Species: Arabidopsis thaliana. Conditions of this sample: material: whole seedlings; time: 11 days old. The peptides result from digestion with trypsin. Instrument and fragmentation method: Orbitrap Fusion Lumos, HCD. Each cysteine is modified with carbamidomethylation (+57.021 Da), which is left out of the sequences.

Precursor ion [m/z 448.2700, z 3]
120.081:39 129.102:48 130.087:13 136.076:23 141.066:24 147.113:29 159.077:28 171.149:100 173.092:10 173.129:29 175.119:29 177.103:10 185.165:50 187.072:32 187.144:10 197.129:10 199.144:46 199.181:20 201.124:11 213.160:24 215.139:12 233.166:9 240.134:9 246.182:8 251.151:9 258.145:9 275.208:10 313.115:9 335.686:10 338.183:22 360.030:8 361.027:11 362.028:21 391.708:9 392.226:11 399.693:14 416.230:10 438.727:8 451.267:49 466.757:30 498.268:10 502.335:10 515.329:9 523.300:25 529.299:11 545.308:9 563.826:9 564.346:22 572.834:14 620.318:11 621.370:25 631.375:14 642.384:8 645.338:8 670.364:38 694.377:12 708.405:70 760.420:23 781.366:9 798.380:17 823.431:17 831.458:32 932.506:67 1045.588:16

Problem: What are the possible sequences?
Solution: VVVLTAEEVQKK (confident, 99%)

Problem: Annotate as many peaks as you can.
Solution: 171.149 -> a2 | 932.506 -> y8 | 129.102 -> y1-H2O | 199.144 -> b2 | 831.458 -> y7 | 466.757 -> y8^2 | 147.113 -> y1 | 523.300 -> y9^2 | 760.420 -> y6 | 1045.588 -> y9 | 572.834 -> y10^2 | 631.375 -> y5 | 130.087 -> y1-NH3 | 416.230 -> y7^2 | 502.335 -> y4 | 275.208 -> y2 | 563.826 -> y10-H2O^2
Another precursor seems to contribute: ADSGLIYR [z=2] - 175.119 -> y1 | 187.072 -> b2 | 338.183 -> y2 | 451.267 -> y3 | 621.370 -> y5 | 708.405 -> y6 | 823.431 -> y7